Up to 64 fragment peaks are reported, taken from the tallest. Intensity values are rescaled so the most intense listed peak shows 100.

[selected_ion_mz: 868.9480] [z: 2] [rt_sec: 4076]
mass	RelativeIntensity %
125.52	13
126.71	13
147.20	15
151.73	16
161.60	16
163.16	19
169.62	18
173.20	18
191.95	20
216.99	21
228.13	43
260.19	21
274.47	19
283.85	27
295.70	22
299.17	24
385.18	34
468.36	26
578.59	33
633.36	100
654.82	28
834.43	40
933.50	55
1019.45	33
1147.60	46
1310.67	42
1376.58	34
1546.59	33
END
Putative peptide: GVAAQYDVVSNPEFLK [secure]
PTMs: none
Explained intensity: 45%
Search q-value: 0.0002
Protein match: UDP-glucose 6-dehydrogenase (THSYN_05605, A0A2K8U4L3)
Protein positions: 142-157
Neutral mass: 1735.881 Da
Order not shown by the fragments: G1-A3, D7-V8, S10-N11, P12-F14, L15-K16
Fragment ions: 228.13 (b3); 260.19 (y2); 299.17 (b4); 633.36 (y5); 834.43 (y7); 933.50 (y8); 1147.60 (y10); 1310.67 (y11)

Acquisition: Material from Candidatus Thiodictyon syntrophicum str. Cad16 was analysed. Recorded for this sample: strain: Cad16T; genome: GCA_002813775.1; material: cells from in situ dialysis bag culture; medium: autotrophic Pfennig's medium II; setting: Lake Cadagno chemocline, in situ. Protein digestion was performed with trypsin. Spectra were acquired by HCD fragmentation; the instrument was Q Exactive.